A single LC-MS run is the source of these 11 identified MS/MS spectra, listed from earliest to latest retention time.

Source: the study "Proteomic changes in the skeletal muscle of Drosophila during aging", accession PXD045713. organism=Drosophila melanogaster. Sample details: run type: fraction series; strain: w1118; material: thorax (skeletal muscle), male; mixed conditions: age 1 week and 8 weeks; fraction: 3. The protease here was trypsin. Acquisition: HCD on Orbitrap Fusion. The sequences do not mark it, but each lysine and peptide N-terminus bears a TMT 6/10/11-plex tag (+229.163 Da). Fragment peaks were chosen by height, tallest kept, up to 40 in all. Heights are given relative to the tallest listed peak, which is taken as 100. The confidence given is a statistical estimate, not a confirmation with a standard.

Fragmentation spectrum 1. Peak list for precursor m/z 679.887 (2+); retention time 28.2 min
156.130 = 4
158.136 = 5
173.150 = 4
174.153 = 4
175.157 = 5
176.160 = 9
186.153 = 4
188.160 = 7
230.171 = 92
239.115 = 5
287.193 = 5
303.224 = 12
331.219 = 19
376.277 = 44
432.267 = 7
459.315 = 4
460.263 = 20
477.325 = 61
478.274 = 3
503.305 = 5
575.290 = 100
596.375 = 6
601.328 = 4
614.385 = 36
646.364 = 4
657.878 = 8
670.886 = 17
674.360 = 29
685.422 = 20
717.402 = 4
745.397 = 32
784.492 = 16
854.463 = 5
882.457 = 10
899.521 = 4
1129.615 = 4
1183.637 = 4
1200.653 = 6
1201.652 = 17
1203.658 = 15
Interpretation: TEDVAHTK
Conf.: 0.99
Not ruled out: nothing close
Peak assignments:
tag ion 230.171
HT internal 239.115
a1 303.224
b1 331.219
y1 376.277
a2 432.267
y2-H2O 459.315
b2 460.263
y2 477.325
b3 575.290
y3-H2O 596.375
y3 614.385
a4 646.364
p-H2O++ 670.886
b4 674.360
y4 685.422
a5 717.402
b5 745.397
y5 784.492
a6 854.463
b6 882.457
y6 899.521

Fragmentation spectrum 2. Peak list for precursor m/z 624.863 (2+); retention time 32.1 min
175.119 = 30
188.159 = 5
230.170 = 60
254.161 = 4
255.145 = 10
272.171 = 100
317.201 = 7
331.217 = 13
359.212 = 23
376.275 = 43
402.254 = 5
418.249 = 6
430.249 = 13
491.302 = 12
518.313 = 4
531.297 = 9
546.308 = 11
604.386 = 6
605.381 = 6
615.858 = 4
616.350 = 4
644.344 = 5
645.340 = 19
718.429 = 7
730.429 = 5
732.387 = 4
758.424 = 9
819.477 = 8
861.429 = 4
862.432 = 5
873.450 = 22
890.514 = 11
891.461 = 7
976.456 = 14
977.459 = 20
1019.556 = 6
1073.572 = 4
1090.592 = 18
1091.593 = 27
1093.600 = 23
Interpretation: EATNIDK
Conf.: 0.99
Not ruled out: nothing close
Peak assignments:
tag ion 230.170
a1 331.217
b1 359.212
y1 376.275
a2 402.254
b2 430.249
y2 491.302
b3 531.297
y3 604.386
p-H2O++ 615.858
p-NH3++ 616.350
b4 645.340
y4 718.429
a5 730.429
b5 758.424
y5 819.477
b6 873.450
y6 890.514

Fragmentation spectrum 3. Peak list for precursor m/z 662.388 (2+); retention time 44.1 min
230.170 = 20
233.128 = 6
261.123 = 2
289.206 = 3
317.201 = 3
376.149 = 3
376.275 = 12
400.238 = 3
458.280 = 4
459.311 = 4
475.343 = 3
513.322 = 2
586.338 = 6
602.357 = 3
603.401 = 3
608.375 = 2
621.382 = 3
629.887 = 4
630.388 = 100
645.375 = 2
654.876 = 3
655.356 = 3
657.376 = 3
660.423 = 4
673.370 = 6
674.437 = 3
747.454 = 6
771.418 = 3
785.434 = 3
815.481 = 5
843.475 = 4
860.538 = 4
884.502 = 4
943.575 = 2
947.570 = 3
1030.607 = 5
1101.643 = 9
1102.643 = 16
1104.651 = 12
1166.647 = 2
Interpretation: SM(+15.99)ISGQVK
Conf.: 0.90
Not ruled out: nothing close
Peak assignments:
tag ion 230.170
a1 289.206
b1 317.201
y1 376.275
b2-CH4SO 400.238
y2 475.343
b3-CH4SO 513.322
y3 603.401
p-CH4SO++ 630.388
b5-CH4SO 657.376
y4 660.423
y5 747.454
b6-CH4SO 785.434
y6 860.538
b7-CH4SO 884.502
y7-CH4SO 943.575

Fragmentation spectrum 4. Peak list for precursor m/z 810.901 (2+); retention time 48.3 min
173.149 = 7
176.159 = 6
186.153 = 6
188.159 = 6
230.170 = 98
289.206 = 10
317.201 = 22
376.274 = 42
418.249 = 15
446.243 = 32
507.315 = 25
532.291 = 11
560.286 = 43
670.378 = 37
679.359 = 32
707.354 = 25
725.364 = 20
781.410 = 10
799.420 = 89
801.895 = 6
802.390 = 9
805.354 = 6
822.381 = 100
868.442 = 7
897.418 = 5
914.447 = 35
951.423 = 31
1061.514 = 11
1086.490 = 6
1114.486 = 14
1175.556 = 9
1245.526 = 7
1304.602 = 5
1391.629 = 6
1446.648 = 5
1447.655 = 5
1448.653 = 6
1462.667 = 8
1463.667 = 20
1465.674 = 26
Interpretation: SENFDEYMK
Conf.: 0.99
Not ruled out: nothing close
Peak assignments:
tag ion 230.170
a1 289.206
b1 317.201
y1 376.274
a2 418.249
b2 446.243
y2 507.315
a3 532.291
b3 560.286
y3 670.378
a4 679.359
b4 707.354
y4-H2O 781.410
y4 799.420
p-H2O++ 801.895
p-NH3++ 802.390
b5-NH3 805.354
b5 822.381
y5-NH3 897.418
y5 914.447
b6 951.423
y6 1061.514
a7 1086.490
b7 1114.486
y7 1175.556
b8 1245.526
y8 1304.602

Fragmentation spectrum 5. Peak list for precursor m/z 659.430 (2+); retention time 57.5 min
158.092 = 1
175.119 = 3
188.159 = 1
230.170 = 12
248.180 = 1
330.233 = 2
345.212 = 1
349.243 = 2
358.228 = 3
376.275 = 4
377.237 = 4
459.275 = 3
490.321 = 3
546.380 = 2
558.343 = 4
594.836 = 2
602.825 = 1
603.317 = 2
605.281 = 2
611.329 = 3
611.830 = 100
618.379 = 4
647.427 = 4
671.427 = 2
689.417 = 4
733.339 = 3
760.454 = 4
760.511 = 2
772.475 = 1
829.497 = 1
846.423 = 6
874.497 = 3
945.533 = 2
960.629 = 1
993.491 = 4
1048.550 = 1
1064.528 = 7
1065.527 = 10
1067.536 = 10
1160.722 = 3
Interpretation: QTVITGIK
Conf.: 0.90
Not ruled out: nothing close
Peak assignments:
tag ion 230.170
a1 330.233
b1 358.228
y1 376.275
b2 459.275
y3 546.380
b3 558.343
y4 647.427
b4 671.427
y5 760.511
b5 772.475
b6 829.497
y7 960.629

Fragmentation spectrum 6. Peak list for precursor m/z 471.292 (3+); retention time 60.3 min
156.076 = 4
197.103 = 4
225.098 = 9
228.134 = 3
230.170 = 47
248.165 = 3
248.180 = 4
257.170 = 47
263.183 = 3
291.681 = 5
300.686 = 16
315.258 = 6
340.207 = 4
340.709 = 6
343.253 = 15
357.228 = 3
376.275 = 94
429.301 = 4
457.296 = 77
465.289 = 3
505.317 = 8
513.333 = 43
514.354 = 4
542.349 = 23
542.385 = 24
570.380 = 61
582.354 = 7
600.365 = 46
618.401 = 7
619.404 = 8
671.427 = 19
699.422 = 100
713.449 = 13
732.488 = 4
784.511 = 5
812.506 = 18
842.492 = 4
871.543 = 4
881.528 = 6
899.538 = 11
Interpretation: LNLELSHK
Conf.: 0.99
Not ruled out: nothing close
Peak assignments:
SH-CO internal 197.103
SH internal 225.098
NL internal 228.134
tag ion 230.170
y2++ 257.170
y3-H2O++ 291.681
y3++ 300.686
a1 315.258
b1 343.253
y4++ 357.228
y1 376.275
a2 429.301
b2 457.296
p-H2O+++ 465.289
y2 513.333
a3 542.385
b3 570.380
y3-H2O 582.354
y3 600.365
a4 671.427
b4 699.422
y4 713.449
a5 784.511
b5 812.506
y5 842.492
a6 871.543
b6-H2O 881.528
b6 899.538

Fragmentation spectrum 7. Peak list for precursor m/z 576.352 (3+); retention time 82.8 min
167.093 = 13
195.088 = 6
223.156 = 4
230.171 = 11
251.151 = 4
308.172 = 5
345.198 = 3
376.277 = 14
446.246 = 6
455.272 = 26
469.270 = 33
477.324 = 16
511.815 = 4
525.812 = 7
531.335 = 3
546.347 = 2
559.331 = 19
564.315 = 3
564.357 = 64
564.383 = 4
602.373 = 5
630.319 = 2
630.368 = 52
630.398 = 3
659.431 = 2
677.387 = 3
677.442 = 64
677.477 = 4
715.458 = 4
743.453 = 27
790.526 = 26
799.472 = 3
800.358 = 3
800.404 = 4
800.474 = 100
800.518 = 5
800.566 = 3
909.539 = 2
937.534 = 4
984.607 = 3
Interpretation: DTLAIGHLISTK
Conf.: 0.99
Not ruled out: nothing close
Peak assignments:
GH-CO internal 167.093
GH internal 195.088
HL-CO internal 223.156
tag ion 230.171
HL internal 251.151
IGH internal 308.172
b1 345.198
y1 376.277
b2 446.246
b7++ 469.270
y2 477.324
b8++ 525.812
a3 531.335
y3-H2O 546.347
b3 559.331
y3 564.357
a4 602.373
b4 630.368
y4-H2O 659.431
y4 677.442
a5 715.458
b5 743.453
y5 790.526
b6 800.474
a7 909.539
b7 937.534
y7 984.607

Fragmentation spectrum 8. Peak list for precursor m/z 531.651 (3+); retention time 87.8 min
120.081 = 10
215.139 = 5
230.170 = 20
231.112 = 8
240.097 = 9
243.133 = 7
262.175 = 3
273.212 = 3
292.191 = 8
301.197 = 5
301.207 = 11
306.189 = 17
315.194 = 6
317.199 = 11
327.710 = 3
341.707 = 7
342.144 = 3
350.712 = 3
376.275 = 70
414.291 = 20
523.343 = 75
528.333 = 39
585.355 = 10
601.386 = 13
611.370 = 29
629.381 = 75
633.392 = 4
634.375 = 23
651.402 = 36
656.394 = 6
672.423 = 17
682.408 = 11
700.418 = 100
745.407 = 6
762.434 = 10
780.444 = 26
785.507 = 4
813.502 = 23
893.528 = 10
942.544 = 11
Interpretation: ALNTALEQFK
Conf.: 0.99
Not ruled out: nothing close
Peak assignments:
immonium F 120.081
LE-CO internal 215.139
tag ion 230.170
LE internal 243.133
y2++ 262.175
a1 273.212
b1 301.207
y1 376.275
b2 414.291
y2 523.343
b3 528.333
a4 601.386
b4-H2O 611.370
b4 629.381
y3-H2O 633.392
y3-NH3 634.375
y3 651.402
a5 672.423
b5-H2O 682.408
b5 700.418
y4-H2O 762.434
y4 780.444
a6 785.507
b6 813.502
y5 893.528
b7 942.544

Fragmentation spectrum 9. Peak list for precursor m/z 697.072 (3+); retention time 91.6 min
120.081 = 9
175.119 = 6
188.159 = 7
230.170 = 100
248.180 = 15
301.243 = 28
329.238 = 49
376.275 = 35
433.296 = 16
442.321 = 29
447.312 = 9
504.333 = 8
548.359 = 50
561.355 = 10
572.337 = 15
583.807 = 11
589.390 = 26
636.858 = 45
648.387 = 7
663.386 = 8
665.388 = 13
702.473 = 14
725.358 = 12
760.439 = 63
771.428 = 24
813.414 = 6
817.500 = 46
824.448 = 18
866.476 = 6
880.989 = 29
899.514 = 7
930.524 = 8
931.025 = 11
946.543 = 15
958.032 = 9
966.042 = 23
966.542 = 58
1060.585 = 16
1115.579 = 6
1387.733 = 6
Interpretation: VIFLDENLRPDTAK
Conf.: 0.99
Not ruled out: nothing close
Peak assignments:
immonium F 120.081
tag ion 230.170
a1 301.243
b1 329.238
y1 376.275
b2 442.321
y2 447.312
y3 548.359
y8++ 572.337
b3 589.390
y9++ 636.858
y4 663.386
b9++ 665.388
b4 702.473
y5 760.439
b11++ 771.428
b5 817.500
y12++ 824.448
y13++ 880.989
y6-NH3 899.514
b6 946.543
b7 1060.585
y10 1387.733

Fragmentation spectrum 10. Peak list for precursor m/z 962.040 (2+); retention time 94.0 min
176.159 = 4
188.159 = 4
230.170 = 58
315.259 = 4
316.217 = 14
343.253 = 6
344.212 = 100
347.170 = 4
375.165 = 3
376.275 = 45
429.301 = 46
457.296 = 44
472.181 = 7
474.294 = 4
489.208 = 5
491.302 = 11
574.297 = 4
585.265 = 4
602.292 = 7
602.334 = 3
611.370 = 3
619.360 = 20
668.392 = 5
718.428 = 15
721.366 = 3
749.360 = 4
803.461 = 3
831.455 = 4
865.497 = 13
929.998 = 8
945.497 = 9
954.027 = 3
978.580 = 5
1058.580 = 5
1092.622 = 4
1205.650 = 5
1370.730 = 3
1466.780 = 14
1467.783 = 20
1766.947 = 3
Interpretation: NIPGGYNLFVQDK
Conf.: 0.99
Not ruled out: nothing close
Peak assignments:
tag ion 230.170
a1 316.217
b1 344.212
PGGY internal 375.165
y1 376.275
a2 429.301
b2 457.296
PGGYN internal 489.208
y2 491.302
PGGYNL internal 602.292
y3-NH3 602.334
b4 611.370
y3 619.360
b5 668.392
y4 718.428
a6 803.461
b6 831.455
y5 865.497
b7 945.497
y6 978.580
b8 1058.580
y7 1092.622
b9 1205.650
y11 1466.780
y11 isotope 1467.783

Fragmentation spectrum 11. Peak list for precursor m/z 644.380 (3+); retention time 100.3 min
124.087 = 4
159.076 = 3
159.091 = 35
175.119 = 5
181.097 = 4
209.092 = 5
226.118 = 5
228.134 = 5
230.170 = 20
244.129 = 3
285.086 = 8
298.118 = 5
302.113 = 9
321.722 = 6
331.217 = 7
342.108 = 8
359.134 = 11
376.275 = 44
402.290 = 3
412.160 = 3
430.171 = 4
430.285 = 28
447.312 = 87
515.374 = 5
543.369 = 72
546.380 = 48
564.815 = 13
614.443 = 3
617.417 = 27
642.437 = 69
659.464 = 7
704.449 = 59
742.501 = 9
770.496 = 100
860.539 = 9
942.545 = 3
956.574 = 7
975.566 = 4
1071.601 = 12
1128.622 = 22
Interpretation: TVIVQWDGVSAVAK
Conf.: 0.99
Not ruled out: nothing close
Peak assignments:
SA internal 159.076
immonium W 159.091
GVS-H2O internal 226.118
VQ internal 228.134
tag ion 230.170
GVS internal 244.129
WD internal 302.113
b1 331.217
WDG internal 359.134
y1 376.275
a2 402.290
QWD internal 430.171
b2 430.285
y2 447.312
a3 515.374
b3 543.369
y3 546.380
a4 614.443
y4 617.417
b4 642.437
y5 704.449
a5 742.501
b5 770.496
y7 860.539
b6 956.574
y8 975.566
b7 1071.601
b8 1128.622